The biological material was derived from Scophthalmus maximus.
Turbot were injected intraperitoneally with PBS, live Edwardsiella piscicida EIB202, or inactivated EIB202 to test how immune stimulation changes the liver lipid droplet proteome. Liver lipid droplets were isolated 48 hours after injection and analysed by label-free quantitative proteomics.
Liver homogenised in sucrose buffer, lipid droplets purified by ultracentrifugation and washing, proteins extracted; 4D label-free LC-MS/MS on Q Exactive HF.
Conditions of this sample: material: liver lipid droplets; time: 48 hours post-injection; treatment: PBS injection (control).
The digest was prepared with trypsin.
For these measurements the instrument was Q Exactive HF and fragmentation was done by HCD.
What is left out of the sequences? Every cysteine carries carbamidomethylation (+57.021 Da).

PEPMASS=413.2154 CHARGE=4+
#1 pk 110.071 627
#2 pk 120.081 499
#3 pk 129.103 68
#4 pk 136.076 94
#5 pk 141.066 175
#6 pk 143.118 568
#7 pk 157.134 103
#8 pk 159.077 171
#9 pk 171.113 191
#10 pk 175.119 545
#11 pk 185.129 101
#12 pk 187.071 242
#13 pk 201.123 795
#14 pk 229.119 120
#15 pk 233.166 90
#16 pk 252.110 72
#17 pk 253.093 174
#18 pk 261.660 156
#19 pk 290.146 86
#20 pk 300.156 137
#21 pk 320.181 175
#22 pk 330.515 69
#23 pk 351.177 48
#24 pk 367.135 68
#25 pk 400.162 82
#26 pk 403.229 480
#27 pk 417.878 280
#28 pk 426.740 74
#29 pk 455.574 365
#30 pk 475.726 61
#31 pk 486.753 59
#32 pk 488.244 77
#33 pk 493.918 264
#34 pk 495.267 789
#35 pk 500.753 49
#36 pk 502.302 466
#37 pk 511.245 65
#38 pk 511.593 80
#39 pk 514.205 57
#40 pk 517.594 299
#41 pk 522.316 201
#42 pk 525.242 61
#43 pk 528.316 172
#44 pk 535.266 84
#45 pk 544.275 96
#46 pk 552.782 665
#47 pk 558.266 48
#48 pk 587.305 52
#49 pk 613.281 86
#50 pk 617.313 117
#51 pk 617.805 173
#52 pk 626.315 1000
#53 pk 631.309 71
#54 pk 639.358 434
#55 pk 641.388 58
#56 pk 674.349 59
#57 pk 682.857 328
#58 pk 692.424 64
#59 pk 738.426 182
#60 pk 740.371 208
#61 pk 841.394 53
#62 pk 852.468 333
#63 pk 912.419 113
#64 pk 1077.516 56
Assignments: y1 (175.119), y2 (290.146), y3 (403.229), y4 (502.302), y5 (639.358), y5^2+ (320.181), y6 (738.426), y7 (852.468), y7^2+ (426.740), y8^2+ (495.267), y8^3+ (330.515), y9^2+ (552.782), y10^2+ (626.315), y10^3+ (417.878), y11^2+ (682.857), y11^3+ (455.574), y12^2+ (740.371), y12^3+ (493.918), y13^3+ (517.594), b2 (171.113), b8 (912.419), y8-17^2+ (486.753), y10-18^2+ (617.313), y10-17^2+ (617.805), y11-17^2+ (674.349), a2 (143.118), AD-28 internal (159.077), AD internal (187.071), DL-28 internal (201.123), DL internal (229.119), HN internal (252.110), DH internal (253.093), ADL internal (300.156), HNV internal (351.177), DHN internal (367.135), FDH internal (400.162), FDHN internal (514.205), immonium H (110.071), immonium F (120.081)
Rank 1: VADLFDHNVHVLDR (prob. 99%)
Formula: C73H112N22O22
Calculated monoisotopic mass: 1648.8322 Da
Precursor mass error: +0.2 ppm
Matched intensity: 84%
Backbone bonds with an ion: 13 of 13
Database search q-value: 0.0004
Order taken from the database: none